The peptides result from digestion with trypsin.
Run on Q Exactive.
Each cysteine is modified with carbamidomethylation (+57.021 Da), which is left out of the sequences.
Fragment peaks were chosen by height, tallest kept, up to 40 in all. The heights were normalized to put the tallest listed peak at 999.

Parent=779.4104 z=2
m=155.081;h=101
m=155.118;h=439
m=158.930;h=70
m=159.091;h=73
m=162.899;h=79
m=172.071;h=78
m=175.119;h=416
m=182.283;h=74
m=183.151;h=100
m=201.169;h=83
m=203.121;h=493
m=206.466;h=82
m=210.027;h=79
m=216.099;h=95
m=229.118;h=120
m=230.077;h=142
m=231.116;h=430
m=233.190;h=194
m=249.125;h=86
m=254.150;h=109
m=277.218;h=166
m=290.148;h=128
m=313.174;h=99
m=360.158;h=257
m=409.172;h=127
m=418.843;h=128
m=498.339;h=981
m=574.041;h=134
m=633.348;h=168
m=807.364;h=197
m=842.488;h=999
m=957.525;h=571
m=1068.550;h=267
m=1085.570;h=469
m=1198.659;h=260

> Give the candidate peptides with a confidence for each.
VMELQDCALPLLR 0.99

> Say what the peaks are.
y1 = 175.119, a2 = 203.121, b2 = 231.116, b3 = 360.158, y4 = 498.339, y7 = 842.488, y8 = 957.525, y9-17 = 1068.550, y9 = 1085.570, y10 = 1198.659

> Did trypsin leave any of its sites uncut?
Count: 0.

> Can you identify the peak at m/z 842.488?
m/z 842.488 = y7; the last 7 residues (CALPLLR), charge 1+.